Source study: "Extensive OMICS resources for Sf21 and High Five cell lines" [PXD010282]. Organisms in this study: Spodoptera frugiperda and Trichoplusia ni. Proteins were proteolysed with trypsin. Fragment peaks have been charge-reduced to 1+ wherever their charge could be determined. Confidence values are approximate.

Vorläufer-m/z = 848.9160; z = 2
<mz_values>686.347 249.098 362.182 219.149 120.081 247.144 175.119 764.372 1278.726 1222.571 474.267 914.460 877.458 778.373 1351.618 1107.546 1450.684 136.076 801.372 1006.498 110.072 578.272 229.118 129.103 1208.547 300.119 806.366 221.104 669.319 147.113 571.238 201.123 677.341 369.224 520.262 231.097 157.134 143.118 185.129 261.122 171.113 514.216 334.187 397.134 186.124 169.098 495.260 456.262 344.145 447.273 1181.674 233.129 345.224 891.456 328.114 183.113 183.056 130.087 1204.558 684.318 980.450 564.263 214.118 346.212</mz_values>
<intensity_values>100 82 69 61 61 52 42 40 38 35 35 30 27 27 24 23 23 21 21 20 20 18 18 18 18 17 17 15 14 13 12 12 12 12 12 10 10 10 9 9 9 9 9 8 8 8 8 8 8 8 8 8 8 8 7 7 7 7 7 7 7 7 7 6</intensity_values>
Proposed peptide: FVVEDTELSVANSMR, secure, 99%
Modified residues: none; Bond coverage: 10 of 14; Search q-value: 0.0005; Measured neutral mass: 1695.817 Da; Residues whose order the peaks leave open: F1-V2, A11-M14
Fragment assignments:
a2	219.149
immonium F	120.081
b2	247.144
y1	175.119
y7	764.372
y11	1222.571
y8	877.458
y12	1351.618
y10	1107.546
y13	1450.684
y9	1006.498
y5	578.272
y6	677.341
internal VED	344.145
y11-H2O	1204.558
b3	346.212